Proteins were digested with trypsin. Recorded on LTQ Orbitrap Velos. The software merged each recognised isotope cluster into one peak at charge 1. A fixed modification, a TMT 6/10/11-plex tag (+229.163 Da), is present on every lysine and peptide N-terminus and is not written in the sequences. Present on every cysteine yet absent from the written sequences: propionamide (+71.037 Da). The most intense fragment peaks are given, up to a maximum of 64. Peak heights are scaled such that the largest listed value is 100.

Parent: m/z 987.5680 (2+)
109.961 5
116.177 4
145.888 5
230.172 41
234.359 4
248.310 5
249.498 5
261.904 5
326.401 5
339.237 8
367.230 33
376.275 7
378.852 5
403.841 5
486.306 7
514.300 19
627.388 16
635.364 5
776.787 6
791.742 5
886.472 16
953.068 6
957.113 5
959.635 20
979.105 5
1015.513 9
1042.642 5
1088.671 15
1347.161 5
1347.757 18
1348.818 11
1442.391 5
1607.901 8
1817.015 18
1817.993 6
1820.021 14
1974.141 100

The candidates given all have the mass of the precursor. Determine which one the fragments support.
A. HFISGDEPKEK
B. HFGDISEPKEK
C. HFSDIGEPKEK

Candidate A, HFISGDEPKEK. b and y ions matched to peaks: 10 for A, 8 for B and 8 for C.

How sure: 0.99
Fragment ions:
- 230.172: cleaved tag
- 339.237: a1
- 367.230: b1
- 376.275: y1
- 486.306: a2
- 514.300: b2
- 627.388: b3
- 886.472: b6
- 959.635: y4
- 1015.513: b7
- 1088.671: y5
- 1347.757: y8
- 1607.901: y10
- 1974.141: precursor